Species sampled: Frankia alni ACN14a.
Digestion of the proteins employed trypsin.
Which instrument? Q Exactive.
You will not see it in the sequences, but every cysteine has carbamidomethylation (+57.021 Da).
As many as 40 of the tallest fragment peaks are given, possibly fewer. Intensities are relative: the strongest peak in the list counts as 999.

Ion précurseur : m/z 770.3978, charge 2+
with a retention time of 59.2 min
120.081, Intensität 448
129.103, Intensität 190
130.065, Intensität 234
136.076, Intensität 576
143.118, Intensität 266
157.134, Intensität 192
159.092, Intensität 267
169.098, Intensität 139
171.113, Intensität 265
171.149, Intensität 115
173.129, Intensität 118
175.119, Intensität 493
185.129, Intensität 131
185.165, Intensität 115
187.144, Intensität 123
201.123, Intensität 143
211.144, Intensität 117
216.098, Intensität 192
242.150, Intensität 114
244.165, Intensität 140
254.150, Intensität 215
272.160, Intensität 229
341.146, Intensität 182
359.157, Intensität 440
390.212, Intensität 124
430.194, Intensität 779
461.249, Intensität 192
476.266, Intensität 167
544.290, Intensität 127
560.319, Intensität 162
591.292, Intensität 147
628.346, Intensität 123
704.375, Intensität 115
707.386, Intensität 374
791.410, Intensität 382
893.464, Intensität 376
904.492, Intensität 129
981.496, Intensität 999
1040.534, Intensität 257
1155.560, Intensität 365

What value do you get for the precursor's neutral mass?
1538.781 Da. Working: subtract the proton mass 1.00728 from the m/z, then multiply by 2.

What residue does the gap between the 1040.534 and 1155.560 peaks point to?
Difference 115.026, in line with aspartate (D) (residue mass 115.027).

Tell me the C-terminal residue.
R, arginine.

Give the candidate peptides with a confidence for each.
LGTIDFWFVAGGTR
Confidence: 99%

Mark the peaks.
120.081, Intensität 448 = immonium F
129.103, Intensität 190 = none
130.065, Intensität 234 = none
136.076, Intensität 576 = none
143.118, Intensität 266 = a2
157.134, Intensität 192 = none
159.092, Intensität 267 = immonium W
169.098, Intensität 139 = none
171.113, Intensität 265 = b2
171.149, Intensität 115 = none
173.129, Intensität 118 = none
175.119, Intensität 493 = y1
185.129, Intensität 131 = none
185.165, Intensität 115 = none
187.144, Intensität 123 = none
201.123, Intensität 143 = none
211.144, Intensität 117 = none
216.098, Intensität 192 = int(GGT)
242.150, Intensität 114 = none
244.165, Intensität 140 = a3
254.150, Intensität 215 = b3-H2O
272.160, Intensität 229 = b3
341.146, Intensität 182 = none
359.157, Intensität 440 = none
390.212, Intensität 124 = y4
430.194, Intensität 779 = none
461.249, Intensität 192 = y5
476.266, Intensität 167 = none
544.290, Intensität 127 = none
560.319, Intensität 162 = y6
591.292, Intensität 147 = none
628.346, Intensität 123 = none
704.375, Intensität 115 = none
707.386, Intensität 374 = y7
791.410, Intensität 382 = none
893.464, Intensität 376 = y8
904.492, Intensität 129 = none
981.496, Intensität 999 = none
1040.534, Intensität 257 = y9
1155.560, Intensität 365 = y10

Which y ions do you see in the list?
y1, y4, y5, y6, y7, y8, y9 and y10.

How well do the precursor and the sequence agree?
The error is -4.6 ppm, given a calculated m/z of 770.4014.

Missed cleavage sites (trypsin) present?
Missed sites: 0.

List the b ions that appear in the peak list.
b2 and b3.